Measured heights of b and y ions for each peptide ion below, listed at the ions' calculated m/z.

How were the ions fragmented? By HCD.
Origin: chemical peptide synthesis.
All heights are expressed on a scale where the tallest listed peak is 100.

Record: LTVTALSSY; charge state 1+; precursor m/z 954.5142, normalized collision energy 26
182.081/3 "y1"|215.139/7 "b2"|269.113/10 "y2"|
314.207/3 "b3"|356.145/17 "y3"|415.255/21 "b4"|
469.229/14 "y4"|486.292/100 "b5"|540.266/16 "y5"|
599.376/57 "b6"|686.408/26 "b7"|740.383/5 "y7"|
773.440/9 "b8"

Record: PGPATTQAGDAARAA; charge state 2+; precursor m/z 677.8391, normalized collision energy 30
155.081/25 "b2"|252.134/23 "b3"|317.193/7 "y3"|
323.171/40 "b4"|388.230/7 "y4"|424.219/12 "b5"|
459.267/35 "y5"|597.797/10 "b13 2+"|600.802/100 "y13 2+"|
629.313/35 "y14 2+"|631.316/43 "y7"|633.315/10 "b14 2+"|
653.325/8 "b7"|702.353/48 "y8"|724.362/10 "b8"|
830.411/42 "y9"|896.411/14 "b10"|931.459/62 "y10"|
1032.507/60 "y11"|1103.544/18 "y12"|1200.597/15 "y13"|
1257.618/14 "y14"

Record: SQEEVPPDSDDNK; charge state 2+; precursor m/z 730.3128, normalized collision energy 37
216.098/37 "b2"|261.156/5 "y2"|345.140/19 "b3"|
376.183/3 "y3"|444.191/3 "y8 2+"|474.183/14 "b4"|
491.210/3 "y4"|573.251/1 "b5"|578.242/9 "y5"|
693.269/5 "y6"|790.321/17 "y7"|887.374/100 "y8"|
986.443/4 "y9"|1244.528/3 "y11"

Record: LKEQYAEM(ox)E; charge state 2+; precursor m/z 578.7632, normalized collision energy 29
148.060/40 "y1"|242.186/35 "b2"|295.096/100 "y2"|
371.229/16 "b3"|424.138/17 "y3"|431.719/10 "b7 2+"|
495.176/17 "y4"|499.287/19 "b4"|505.237/4 "b8 2+"|
658.239/17 "y5"|662.351/19 "b5"|733.388/19 "b6"|
862.430/49 "b7"|1009.466/10 "b8"|1043.435/8 "y8"

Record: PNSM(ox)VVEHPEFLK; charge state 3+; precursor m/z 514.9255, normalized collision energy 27
147.113/49 "y1"|212.103/61 "b2"|260.197/9 "y2"|
299.135/6 "b3"|317.184/31 "y5 2+"|385.713/23 "y6 2+"|
407.265/5 "y3"|446.170/8 "b4"|455.708/34 "b8 2+"|
499.769/21 "y8 2+"|545.239/24 "b5"|549.303/17 "y9 2+"|
568.756/25 "b10 2+"|622.821/18 "y10 2+"|633.361/100 "y5"|
642.290/63 "b11 2+"|666.337/78 "y11 2+"|698.832/25 "b12 2+"|
723.358/92 "y12 2+"|770.420/33 "y6"|773.350/26 "b7"|
899.462/28 "y7"|910.409/7 "b8"|998.531/17 "y8"|
1097.599/5 "y9"

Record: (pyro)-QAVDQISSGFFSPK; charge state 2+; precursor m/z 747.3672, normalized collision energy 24
147.113/3 "y1"|244.166/24 "y2"|282.145/6 "b3"|
331.198/23 "y3"|397.172/18 "b4"|478.266/7 "y4"|
525.230/49 "b5"|549.285/3 "y10 2+"|606.798/5 "y11 2+"|
625.334/4 "y5"|638.314/41 "b6"|656.333/4 "y12 2+"|
682.356/14 "y6"|725.346/11 "b7"|769.388/22 "y7"|
856.420/100 "y8"|969.504/36 "y9"|1016.468/4 "b10"|
1097.563/4 "y10"|1212.589/3 "y11"|1250.569/2 "b12"